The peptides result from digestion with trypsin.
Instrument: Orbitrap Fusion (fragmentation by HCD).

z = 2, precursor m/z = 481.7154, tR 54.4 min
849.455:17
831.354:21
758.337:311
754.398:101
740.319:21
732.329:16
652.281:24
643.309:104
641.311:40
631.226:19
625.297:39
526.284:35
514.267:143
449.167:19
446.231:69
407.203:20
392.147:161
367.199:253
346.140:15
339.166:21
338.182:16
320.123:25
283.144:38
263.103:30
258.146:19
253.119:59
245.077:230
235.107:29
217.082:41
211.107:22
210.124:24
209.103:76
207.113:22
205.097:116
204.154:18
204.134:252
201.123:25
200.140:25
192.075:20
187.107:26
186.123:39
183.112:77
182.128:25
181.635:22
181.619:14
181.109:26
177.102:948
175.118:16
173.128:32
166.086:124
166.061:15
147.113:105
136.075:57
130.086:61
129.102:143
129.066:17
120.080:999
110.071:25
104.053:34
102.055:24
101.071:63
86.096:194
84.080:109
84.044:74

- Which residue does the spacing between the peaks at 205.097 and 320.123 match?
  The peaks are 115.026 apart, matching aspartate (D) with residue mass 115.027.

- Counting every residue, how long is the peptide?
  Residue count: 8.

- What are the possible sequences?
  GFDEFYGK (confidence 0.99)

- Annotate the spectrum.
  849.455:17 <?>
831.354:21 <?>
758.337:311 <y6+>
754.398:101 <?>
740.319:21 <y6-H2O+>
732.329:16 <?>
652.281:24 <?>
643.309:104 <y5+>
641.311:40 <?>
631.226:19 <?>
625.297:39 <y5-H2O+>
526.284:35 <?>
514.267:143 <y4+>
449.167:19 <b4+>
446.231:69 <?>
407.203:20 <?>
392.147:161 <int(FDE)>
367.199:253 <y3+>
346.140:15 <?>
339.166:21 <?>
338.182:16 <?>
320.123:25 <b3+>
283.144:38 <?>
263.103:30 <int(FD)>
258.146:19 <?>
253.119:59 <?>
245.077:230 <int(DE)>
235.107:29 <int(FD-CO)>
217.082:41 <int(DE-CO)>
211.107:22 <?>
210.124:24 <?>
209.103:76 <?>
207.113:22 <?>
205.097:116 <b2+>
204.154:18 <?>
204.134:252 <y2+>
201.123:25 <?>
200.140:25 <?>
192.075:20 <?>
187.107:26 <y2-NH3+>
186.123:39 <y2-H2O+>
183.112:77 <?>
182.128:25 <?>
181.635:22 <?>
181.619:14 <?>
181.109:26 <?>
177.102:948 <a2+>
175.118:16 <?>
173.128:32 <?>
166.086:124 <?>
166.061:15 <?>
147.113:105 <y1+>
136.075:57 <imm. Y>
130.086:61 <y1-NH3+>
129.102:143 <y1-H2O+>
129.066:17 <?>
120.080:999 <imm. F>
110.071:25 <?>
104.053:34 <?>
102.055:24 <imm. E>
101.071:63 <?>
86.096:194 <?>
84.080:109 <imm. K-NH3>
84.044:74 <imm. E-H2O>

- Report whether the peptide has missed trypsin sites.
  There are none.

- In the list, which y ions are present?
  y1, y2, y3, y4, y5 and y6.

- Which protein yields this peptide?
  Protein TIC 100 (TIC100, Q8LPR8), residues 556 to 563 (not unique: other genes encoding it, 4).